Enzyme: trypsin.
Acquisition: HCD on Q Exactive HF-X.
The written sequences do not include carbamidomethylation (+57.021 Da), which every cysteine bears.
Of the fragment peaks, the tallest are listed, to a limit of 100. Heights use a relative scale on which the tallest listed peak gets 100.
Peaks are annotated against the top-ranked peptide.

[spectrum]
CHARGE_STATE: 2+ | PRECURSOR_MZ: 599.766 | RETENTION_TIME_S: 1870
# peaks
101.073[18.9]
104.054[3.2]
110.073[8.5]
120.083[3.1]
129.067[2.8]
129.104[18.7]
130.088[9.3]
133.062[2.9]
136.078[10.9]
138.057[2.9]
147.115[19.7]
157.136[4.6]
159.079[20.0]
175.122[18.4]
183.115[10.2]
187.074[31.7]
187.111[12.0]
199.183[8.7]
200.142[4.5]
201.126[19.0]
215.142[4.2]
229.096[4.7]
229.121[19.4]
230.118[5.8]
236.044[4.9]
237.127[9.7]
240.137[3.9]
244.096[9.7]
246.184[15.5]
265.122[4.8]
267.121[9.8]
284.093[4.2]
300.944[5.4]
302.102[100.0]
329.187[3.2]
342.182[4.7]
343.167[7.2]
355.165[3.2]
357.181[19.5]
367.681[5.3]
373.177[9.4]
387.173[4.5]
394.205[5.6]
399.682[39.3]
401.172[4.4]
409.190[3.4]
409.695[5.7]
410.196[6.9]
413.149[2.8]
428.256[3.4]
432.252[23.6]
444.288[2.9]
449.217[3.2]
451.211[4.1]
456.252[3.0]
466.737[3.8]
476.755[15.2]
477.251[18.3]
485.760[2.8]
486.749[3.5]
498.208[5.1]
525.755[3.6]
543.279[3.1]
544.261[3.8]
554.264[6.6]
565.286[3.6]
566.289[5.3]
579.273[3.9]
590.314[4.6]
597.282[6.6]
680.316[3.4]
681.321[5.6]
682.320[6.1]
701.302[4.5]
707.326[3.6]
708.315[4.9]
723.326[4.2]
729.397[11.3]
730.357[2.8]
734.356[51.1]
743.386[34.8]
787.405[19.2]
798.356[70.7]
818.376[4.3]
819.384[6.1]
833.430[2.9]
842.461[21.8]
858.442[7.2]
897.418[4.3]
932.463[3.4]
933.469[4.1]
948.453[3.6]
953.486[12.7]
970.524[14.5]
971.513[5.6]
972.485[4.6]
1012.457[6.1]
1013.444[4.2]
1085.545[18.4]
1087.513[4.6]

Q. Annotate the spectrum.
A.
- immonium M, 104.054
- immonium Y, 136.078
- a2, 159.079
- y1, 175.122
- b2, 187.074
- b3-H2O, 284.093
- b3, 302.102
- y6-CH4SO++, 367.681
- a4, 373.177
- y6++, 399.682
- b4, 401.172
- y7++, 449.217
- y4, 554.264
- y5, 701.302
- y6-CH4SO, 734.356
- y6, 798.356
- y7-CH4SO, 833.430
- y7, 897.418
- y8-CH4SO, 948.453
- y8, 1012.457

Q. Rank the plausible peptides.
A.
- DADVPM[Oxidation]TYDR: very high, 99%

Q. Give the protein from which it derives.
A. Arginine deiminase (arcA, A0AAW8RAT9, Carnobacterium divergens), residues 202 to 211.

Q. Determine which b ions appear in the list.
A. b2, b3 and b4.